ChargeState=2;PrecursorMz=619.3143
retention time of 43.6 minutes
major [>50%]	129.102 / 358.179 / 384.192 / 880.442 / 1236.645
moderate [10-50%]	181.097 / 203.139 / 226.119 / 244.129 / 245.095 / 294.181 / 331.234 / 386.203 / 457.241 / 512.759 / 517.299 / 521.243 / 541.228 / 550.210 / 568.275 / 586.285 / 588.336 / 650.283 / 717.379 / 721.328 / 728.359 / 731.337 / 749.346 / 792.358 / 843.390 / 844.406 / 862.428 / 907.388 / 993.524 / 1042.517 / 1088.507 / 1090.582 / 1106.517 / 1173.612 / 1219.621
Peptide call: M(ox)PIYEAADKAL
Certainty: high, 99%
Also possible: none close
Mods: oxidation on M1 | Error: +6.5 ppm | Protein: E3 ubiquitin-protein ligase UBR4 (UBR4, Q5T4S7) | Location: 5132-5142 | Observed mass: 1236.614 Da | Residues the ladder does not order: none
Fragment matches: 203.14 is y2, 331.23 is y3, 517.30 is y5, 588.34 is y6, 717.38 is y7, 880.44 is y8, 993.52 is y9, 1090.58 is y10, 245.10 is b2, 358.18 is b3, 521.24 is b4, 650.28 is b5, 721.33 is b6, 792.36 is b7, 907.39 is b8, 1106.52 is b10, 862.43 is y8-H2O, 181.10 is b2-CH4SO, 294.18 is b3-CH4SO, 457.24 is b4-CH4SO, 586.29 is b5-CH4SO, 728.36 is b7-CH4SO, 843.39 is b8-CH4SO, 1042.52 is b10-CH4SO, 1088.51 is b10-H2O, 244.13 is int(DK), 386.20 is int(AADK)

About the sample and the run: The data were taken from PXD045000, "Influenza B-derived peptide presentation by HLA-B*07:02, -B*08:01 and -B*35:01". The sample was prepared from Homo sapiens. Experimental condition: strain: C1R.B*35:01; material: B-lymphoblastoid cells; genotype: transfected with HLA-B*35:01; treatment: uninfected; extract: HLA class I peptides immunopurified with W6/32 antibody; fraction: pool 1. Digestion: none; peptides measured without protease treatment. Run on Q Exactive.